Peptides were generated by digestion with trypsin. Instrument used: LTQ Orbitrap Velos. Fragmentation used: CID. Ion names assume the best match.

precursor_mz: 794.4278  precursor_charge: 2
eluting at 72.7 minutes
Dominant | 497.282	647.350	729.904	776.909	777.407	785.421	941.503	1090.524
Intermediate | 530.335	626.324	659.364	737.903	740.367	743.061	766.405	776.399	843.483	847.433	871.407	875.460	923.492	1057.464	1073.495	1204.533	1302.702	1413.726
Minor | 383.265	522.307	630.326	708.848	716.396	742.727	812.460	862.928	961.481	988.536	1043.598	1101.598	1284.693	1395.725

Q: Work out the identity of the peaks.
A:
647.350  y5
776.399  y6 +E
875.460  y7 +V
988.536  y8 +L
1302.702  y11 +LNS
729.904  y12(2+) +R
812.460  b7
941.503  b8 +E
1284.693  b11 +PFV
1413.726  b12 +E
630.326  y5-17
923.492  b8-18
1395.725  b12-18
785.421  parent-18(2+)

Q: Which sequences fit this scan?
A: ERLNSLVEPFVER
Confidence: 99%

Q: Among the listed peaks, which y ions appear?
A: y5, y6, y7, y8, y11 and y12.

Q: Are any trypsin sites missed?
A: missed=1; after R2.

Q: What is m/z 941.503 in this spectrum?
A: The ion observed at m/z 941.503 is b8. It represents the first 8 residues (ERLNSLVE), charge 1+.

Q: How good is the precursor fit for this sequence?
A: The deviation from the calculated m/z of 794.4281 is -0.4 ppm.